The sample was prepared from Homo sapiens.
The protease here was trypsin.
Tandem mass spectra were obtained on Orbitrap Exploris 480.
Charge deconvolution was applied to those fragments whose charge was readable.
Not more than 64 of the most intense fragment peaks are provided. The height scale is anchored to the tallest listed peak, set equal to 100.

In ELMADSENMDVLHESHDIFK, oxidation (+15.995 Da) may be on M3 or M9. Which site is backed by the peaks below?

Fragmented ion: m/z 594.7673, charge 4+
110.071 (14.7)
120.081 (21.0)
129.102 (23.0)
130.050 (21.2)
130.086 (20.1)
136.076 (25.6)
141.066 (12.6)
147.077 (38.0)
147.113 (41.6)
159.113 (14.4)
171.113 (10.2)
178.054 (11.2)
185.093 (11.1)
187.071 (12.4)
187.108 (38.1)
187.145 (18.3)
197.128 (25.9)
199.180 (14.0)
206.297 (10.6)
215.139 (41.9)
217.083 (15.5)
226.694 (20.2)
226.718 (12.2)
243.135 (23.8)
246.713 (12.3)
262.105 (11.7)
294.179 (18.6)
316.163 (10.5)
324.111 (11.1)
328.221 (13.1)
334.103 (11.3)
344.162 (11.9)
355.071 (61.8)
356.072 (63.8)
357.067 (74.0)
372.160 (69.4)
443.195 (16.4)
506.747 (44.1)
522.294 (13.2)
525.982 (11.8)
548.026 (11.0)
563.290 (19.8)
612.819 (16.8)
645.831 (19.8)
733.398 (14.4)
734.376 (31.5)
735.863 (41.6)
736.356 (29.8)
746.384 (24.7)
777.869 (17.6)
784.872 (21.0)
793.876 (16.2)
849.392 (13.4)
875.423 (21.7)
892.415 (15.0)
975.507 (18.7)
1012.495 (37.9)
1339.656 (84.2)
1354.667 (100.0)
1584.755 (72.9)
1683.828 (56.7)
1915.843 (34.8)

The ion evidence from y12++ at 735.863, y13 at 1584.755 and y16 at 1915.843 matches a modified M3 and not a modification on M9. With the modification at M3, the peptide reads ELM(ox)ADSENMDVLHESHDIFK.

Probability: 99%
Peaks accounted for:
* 147.11 = y1
* 294.18 = y2
* 522.29 = y4
* 746.38 = y6
* 875.42 = y7
* 1012.50 = y8
* 506.75 = y8++
* 563.29 = y9++
* 612.82 = y10++
* 1339.66 = y11
* 735.86 = y12++
* 1584.76 = y13
* 1915.84 = y16
* 243.14 = b2
* 129.10 = y1-H2O
* 130.09 = y1-NH3
* 892.42 = y15-NH3++
* 372.16 = b3-H2O
* 443.20 = b4-H2O
* 215.14 = a2
* 187.07 = internal AD
* 217.08 = internal SE
* 110.07 = imm. H
* 120.08 = imm. F